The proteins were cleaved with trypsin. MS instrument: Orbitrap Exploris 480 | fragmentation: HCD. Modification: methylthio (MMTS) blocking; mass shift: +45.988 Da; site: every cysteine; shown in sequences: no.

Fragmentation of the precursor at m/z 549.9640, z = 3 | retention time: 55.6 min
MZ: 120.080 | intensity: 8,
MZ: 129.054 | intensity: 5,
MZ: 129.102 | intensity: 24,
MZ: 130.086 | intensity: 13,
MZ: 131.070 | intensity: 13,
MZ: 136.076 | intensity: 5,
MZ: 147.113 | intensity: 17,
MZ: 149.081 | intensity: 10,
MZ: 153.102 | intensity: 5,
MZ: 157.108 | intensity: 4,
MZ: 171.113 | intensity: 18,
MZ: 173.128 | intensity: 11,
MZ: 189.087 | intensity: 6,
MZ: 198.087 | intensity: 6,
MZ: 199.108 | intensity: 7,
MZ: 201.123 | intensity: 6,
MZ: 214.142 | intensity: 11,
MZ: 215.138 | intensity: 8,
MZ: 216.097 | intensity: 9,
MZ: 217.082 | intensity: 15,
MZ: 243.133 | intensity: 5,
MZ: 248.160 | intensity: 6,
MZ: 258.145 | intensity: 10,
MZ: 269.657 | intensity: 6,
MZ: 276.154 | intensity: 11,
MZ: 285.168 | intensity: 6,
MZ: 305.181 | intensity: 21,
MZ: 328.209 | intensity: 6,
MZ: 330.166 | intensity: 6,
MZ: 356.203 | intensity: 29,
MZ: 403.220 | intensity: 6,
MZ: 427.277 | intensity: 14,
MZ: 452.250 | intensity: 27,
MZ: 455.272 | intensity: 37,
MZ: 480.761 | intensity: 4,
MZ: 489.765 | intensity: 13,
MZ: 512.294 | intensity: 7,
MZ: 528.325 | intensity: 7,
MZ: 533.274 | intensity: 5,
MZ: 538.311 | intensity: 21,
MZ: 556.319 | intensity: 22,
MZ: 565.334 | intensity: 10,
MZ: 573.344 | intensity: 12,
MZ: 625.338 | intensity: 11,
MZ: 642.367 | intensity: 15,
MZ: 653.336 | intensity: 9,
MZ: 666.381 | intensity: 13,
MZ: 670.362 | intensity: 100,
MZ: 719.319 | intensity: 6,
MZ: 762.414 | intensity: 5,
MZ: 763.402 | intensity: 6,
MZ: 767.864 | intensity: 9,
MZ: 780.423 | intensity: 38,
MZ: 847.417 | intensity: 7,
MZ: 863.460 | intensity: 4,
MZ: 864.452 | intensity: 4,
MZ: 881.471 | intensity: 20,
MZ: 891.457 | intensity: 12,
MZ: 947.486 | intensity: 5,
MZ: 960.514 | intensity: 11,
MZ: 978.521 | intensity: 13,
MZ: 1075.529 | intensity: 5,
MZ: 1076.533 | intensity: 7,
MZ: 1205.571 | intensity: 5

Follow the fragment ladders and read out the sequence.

The neutral mass is 1646.870 Da for the 3+ precursor at m/z 549.9640.

The y ions, taken from the C-terminus, build up from water plus a proton (19.018):
y1 147.113: +128.095 = K
y2 248.160: +101.047 = T
y3 305.181: +57.021 = G
y4 452.250: +147.069 = F
y5 565.334: +113.084 = L/I
y6 666.381: +101.047 = T
y7 780.423: +114.042 = N
y8 881.471: +101.048 = T
y9 978.521: +97.050 = P
Final y -> MH+: 669.36 = a gap (residues unknown)

b fragments, read from the N-terminus, starting with one proton (1.007):
b2 285.168: +284.161 = a gap that may be Q + R (this step gives no order)
b3 356.203: +71.035 = A
b4 455.272: +99.069 = V
b5 556.319: +101.047 = T
b6 670.362: +114.043 = N

Partial sequence: <gap 284.161>AVTNPTNTLFGTK. I and L are not distinguished.

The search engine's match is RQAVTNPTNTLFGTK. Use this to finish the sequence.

RQ weighs 284.160, for the gap of 284.161.
Calculated mass 1646.874 Da; observed 1646.870 Da.

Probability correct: 99%
Annotation: 147.113 [y1]; 248.160 [y2]; 305.181 [y3]; 452.250 [y4]; 565.334 [y5]; 666.381 [y6]; 780.423 [y7]; 881.471 [y8]; 978.521 [y9]; 489.765 [y9(2+)]; 285.168 [b2]; 356.203 [b3]; 455.272 [b4]; 556.319 [b5]; 670.362 [b6]; 129.102 [y1-H2O]; 130.086 [y1-NH3]; 762.414 [y7-H2O]; 763.402 [y7-NH3]; 863.460 [y8-H2O]; 864.452 [y8-NH3]; 960.514 [y9-H2O]; 480.761 [y9-H2O(2+)]; 538.311 [b5-H2O]; 269.657 [b5-H2O(2+)]; 653.336 [b6-NH3]; 533.274 [b10-H2O(2+)]; 328.209 [a3]; 427.277 [a4]; 528.325 [a5]; 642.367 [a6]; 171.113 [internal AV]; 173.128 [internal VT-CO]; 198.087 [internal TN-H2O]; 199.108 [internal PT]; 201.123 [internal VT]; 215.138 [internal TL]; 216.097 [internal TN]; 120.080 [immonium F]